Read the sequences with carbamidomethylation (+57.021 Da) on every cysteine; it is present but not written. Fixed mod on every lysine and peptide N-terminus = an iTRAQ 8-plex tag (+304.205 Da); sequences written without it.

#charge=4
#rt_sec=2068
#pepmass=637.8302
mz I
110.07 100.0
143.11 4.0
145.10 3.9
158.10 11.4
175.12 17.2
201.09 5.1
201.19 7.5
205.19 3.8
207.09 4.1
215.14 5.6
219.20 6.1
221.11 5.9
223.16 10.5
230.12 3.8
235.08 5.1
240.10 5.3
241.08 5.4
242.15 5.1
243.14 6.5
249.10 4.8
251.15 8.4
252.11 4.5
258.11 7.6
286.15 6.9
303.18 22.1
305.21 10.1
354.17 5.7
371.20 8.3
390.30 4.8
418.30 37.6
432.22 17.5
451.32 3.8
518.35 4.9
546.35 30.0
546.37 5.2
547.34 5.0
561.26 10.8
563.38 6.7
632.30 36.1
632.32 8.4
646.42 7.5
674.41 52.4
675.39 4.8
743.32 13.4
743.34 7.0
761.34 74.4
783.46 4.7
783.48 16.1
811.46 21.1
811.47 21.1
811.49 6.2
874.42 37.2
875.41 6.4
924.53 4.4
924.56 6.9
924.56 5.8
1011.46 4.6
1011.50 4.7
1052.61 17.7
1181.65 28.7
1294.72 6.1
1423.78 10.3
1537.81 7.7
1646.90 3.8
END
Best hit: LQQHIQELENHLEAEEGAR [confident]
Modified residues: only the fixed ones | Molecular formula: C101[13C]7H174N33[15N]O37 | Mass error: -2.6 ppm | Cleavages seen: 16 of 18 | From protein: Myosin heavy chain 14 (MYH14, A0ABI8A7B1) | Observed mass: 2547.292 Da
Labelled peaks: 175.12 y1 +R, 303.18 y3 +GA, 432.22 y4 +E, 561.26 y5 +E, 632.30 y6 +A, 761.34 y7 +E, 874.42 y8 +L, 418.30 b1 +L, 546.35 b2 +Q, 674.41 b3 +Q, 811.47 b4 +H, 924.56 b5 +I, 1052.61 b6 +Q, 1181.65 b7 +E, 1423.78 b9 +LE, 1537.81 b10 +N, 158.10 y1-NH3, 286.15 y3-NH3, 743.34 y7-H2O, 390.30 a1, 518.35 a2, 646.42 a3, 783.48 a4, 252.11 int NH, 110.07 immonium H, 305.21 tag ion

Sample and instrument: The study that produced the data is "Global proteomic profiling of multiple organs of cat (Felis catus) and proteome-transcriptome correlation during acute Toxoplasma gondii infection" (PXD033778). The sample was obtained from Felis catus. Cats were orally infected with Toxoplasma gondii PRU cysts or given PBS, and six organs were harvested on day 7 post-infection. iTRAQ 8-plex proteomics compared infected and control cats in each organ. Sample details: time: 7 days post-infection. Cleaved with trypsin. These spectra were measured on TripleTOF 5600.